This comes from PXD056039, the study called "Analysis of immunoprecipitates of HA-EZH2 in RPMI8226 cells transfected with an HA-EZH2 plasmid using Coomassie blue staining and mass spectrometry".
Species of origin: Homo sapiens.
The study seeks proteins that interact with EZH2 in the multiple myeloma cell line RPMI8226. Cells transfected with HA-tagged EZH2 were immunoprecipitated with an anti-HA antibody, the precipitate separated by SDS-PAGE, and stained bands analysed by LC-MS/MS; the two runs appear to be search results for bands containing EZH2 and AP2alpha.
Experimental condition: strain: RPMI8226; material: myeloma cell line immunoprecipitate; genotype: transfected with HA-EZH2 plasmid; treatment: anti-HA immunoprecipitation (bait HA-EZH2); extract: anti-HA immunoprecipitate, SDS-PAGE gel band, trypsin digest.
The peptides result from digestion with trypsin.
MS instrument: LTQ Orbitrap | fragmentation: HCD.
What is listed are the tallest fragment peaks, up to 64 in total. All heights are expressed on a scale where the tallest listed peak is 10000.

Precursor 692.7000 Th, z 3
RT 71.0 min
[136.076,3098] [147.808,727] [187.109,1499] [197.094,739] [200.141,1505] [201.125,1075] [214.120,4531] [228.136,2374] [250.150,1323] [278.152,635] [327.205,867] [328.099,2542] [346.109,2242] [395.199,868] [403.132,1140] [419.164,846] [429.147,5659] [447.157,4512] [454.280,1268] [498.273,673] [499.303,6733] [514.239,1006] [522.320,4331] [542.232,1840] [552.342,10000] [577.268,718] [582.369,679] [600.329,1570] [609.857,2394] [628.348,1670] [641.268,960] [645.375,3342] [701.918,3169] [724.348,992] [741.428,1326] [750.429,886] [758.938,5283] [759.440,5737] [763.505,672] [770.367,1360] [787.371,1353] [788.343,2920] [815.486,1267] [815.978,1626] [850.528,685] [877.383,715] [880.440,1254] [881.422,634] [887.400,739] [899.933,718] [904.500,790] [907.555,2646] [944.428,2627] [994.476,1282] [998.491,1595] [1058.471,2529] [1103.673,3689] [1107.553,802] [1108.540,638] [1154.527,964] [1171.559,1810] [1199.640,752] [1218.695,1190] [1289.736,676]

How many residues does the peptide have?
Length: 19 residues.

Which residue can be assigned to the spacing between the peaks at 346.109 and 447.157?
A difference of 101.048 is observed; it matches threonine (T), residue mass 101.048.

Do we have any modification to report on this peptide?
Yes, cyclisation to pyroglutamate on the N-terminus and oxidation on M3.

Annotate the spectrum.
* 522.320 = y4
* 763.505 = y6 +LK
* 850.528 = y7 +S
* 907.555 = y8 +G
* 454.280 = y8^2+
* 1103.673 = y10 +PV
* 552.342 = y10^2+
* 1218.695 = y11 +D
* 609.857 = y11^2+
* 1289.736 = y12 +A
* 645.375 = y12^2+
* 701.918 = y13^2+ +L
* 758.938 = y14^2+ +N
* 815.486 = y15^2+ +L
* 346.109 = b3 +(pyro)-QSM(ox)
* 447.157 = b4 +T
* 787.371 = b7 +LNL
* 750.429 = y14-NH3^2+
* 328.099 = b3-H2O
* 429.147 = b4-H2O
* 542.232 = b5-H2O
* 419.164 = a4
* 200.141 = int(LN-CO)
* 201.125 = int(SL)
* 228.136 = int(LN)
* 582.369 = int(PVGSLK)
* 759.440 = y14^2+ isotope

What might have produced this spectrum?
- (pyro)-QSM(ox)TLNLADPVGSLKPHLR (0.99)
Likely co-fragmented peptide: DVGPTPM(ox)YPPTYLEPGIGR, 3+, precursor 692.68. Ions: y5 499.303, y6 628.348, y7 741.428, b8 877.383, y8 904.500